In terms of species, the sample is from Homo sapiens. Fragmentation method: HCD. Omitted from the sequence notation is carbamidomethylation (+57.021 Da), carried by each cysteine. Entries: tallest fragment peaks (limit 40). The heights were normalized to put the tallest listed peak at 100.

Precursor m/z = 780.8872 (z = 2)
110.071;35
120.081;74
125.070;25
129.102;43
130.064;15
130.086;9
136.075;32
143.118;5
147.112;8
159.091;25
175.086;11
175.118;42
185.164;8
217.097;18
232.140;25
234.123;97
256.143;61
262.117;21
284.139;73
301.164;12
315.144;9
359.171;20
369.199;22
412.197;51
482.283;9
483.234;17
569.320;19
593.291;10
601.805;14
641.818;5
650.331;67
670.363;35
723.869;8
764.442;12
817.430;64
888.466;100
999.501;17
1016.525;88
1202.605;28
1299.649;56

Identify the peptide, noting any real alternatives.
NFPWQAFTSIHGR
Probability: 99%

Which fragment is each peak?
Imm-H at 110.071, Imm-F at 120.081, Imm-W at 159.091, y1 at 175.118, y2 at 232.140, a2 at 234.123, int(PW-CO) at 256.143, b2 at 262.117, int(PW) at 284.139, int(WQ) at 315.144, b3 at 359.171, y3 at 369.199, int(PWQ) at 412.197, y4 at 482.283, int(PWQA) at 483.234, y5 at 569.320, y10-NH3^2 at 593.291, y10^2 at 601.805, y11-NH3^2 at 641.818, y11^2 at 650.331, y6 at 670.363, y12^2 at 723.869, y7 at 817.430, y8 at 888.466, y9-NH3 at 999.501, y9 at 1016.525, y10 at 1202.605, y11 at 1299.649

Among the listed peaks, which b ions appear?
b2 and b3.